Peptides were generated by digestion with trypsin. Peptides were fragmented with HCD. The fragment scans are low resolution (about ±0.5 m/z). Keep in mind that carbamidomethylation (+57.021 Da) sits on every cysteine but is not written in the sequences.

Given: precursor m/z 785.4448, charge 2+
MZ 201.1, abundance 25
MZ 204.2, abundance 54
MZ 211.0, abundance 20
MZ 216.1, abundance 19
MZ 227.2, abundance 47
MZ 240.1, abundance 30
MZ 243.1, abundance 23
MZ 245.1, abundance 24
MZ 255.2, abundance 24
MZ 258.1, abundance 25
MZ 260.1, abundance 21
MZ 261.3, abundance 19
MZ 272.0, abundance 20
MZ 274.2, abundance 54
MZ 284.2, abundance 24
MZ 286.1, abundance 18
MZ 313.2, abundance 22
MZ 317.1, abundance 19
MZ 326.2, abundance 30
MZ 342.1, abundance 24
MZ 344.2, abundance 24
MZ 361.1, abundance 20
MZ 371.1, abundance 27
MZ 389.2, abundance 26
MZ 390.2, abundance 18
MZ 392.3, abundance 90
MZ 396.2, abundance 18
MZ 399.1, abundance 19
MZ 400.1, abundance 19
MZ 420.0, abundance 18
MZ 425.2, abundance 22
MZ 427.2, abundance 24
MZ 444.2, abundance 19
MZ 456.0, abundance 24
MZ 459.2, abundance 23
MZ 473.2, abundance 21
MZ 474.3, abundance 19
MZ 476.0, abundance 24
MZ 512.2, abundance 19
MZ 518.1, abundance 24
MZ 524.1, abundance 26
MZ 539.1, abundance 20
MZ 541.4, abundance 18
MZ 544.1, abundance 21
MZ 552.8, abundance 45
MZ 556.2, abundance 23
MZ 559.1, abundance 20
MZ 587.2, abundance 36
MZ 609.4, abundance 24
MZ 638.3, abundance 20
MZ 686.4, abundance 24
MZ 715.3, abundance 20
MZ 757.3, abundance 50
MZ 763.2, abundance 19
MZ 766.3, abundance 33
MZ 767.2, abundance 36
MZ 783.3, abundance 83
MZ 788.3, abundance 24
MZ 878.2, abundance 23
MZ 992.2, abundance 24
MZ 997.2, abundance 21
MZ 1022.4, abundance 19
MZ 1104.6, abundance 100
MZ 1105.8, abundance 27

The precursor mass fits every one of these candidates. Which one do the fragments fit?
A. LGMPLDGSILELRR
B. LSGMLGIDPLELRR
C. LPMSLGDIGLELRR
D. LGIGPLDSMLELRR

The answer is B.

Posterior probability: 0.99
Peaks accounted for: b2 (201.1) | b3-H2O (240.1) | b3 (258.1) | y2-H2O (313.2) | a4 (361.1) | b4-H2O (371.1) | b4 (389.2) | y3-NH3 (427.2) | y3 (444.2) | y4-NH3 (556.2) | y5 (686.4) | y6 (783.3)